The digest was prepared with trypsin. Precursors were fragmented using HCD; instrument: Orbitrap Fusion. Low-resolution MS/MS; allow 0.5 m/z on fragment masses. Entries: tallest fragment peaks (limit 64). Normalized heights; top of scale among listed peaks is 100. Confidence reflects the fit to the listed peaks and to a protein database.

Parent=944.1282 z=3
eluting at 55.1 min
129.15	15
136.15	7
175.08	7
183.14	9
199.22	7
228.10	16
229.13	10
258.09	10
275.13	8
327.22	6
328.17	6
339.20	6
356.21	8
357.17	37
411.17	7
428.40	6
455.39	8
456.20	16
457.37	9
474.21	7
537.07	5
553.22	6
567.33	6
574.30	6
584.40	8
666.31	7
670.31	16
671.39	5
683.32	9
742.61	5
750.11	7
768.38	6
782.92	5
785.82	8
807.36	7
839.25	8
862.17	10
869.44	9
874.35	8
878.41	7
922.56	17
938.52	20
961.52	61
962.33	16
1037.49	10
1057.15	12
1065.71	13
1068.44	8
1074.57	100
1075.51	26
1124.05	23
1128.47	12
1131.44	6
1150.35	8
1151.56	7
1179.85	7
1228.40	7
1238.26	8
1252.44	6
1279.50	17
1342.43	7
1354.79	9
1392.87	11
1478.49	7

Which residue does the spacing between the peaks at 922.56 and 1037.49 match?
The interval measures 114.93 and matches aspartate (D), residue mass 115.03.

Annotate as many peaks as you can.
* 258.09 = y2-NH3
* 275.13 = y2
* 339.20 = b3-H2O
* 357.17 = b3
* 455.39 = b8++
* 456.20 = b4
* 474.21 = y4
* 567.33 = b5-NH3
* 584.40 = b5
* 666.31 = b6-NH3
* 670.31 = y6
* 671.39 = y6 iso1
* 683.32 = b6
* 807.36 = y7
* 922.56 = y8
* 961.52 = y17++
* 1037.49 = y9
* 1065.71 = y19-H2O++
* 1074.57 = y19++
* 1124.05 = y20++
* 1279.50 = y11

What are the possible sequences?
VEQVQVPEPESSELEIDDHPVAQQK
Conf.: very high, 99%

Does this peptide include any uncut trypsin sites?
Missed cleavages: none.